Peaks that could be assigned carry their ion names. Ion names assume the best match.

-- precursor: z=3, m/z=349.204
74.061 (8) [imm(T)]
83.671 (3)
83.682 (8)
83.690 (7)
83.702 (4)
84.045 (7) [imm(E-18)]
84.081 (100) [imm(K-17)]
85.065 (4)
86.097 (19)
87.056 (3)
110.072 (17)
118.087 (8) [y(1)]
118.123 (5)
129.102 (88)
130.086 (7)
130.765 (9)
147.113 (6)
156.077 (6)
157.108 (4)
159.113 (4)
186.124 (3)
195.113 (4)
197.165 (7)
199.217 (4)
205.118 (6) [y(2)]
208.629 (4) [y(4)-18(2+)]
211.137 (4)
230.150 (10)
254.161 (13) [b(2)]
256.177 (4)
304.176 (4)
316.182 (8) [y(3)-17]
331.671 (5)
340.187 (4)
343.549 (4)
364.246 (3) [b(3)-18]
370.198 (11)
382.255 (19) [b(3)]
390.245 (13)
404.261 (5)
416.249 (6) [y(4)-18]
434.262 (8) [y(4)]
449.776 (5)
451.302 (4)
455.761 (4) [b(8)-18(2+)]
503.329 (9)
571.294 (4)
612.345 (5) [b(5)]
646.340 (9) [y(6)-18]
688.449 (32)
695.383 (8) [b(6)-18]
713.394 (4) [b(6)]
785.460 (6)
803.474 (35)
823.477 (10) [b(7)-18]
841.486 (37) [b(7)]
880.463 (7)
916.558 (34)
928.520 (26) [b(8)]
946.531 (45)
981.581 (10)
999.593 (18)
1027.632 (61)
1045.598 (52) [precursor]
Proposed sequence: RPKTETKSV
Conf.: 99%
Modifications: none | Elemental formula: C44H80N14O15 | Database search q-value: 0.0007 | Source protein: G-protein coupled receptor-associated sorting protein 2 (GPRASP2, Q96D09) | Location: 49-57 | Taxon: Homo sapiens

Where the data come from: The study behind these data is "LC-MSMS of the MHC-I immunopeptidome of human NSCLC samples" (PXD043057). Sample source (organism): Homo sapiens. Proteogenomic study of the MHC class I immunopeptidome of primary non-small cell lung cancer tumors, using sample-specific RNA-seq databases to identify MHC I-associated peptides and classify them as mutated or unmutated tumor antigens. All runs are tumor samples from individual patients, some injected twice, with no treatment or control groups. A protease was not used on the sample before the peptides were measured. Acquired on orbitrap.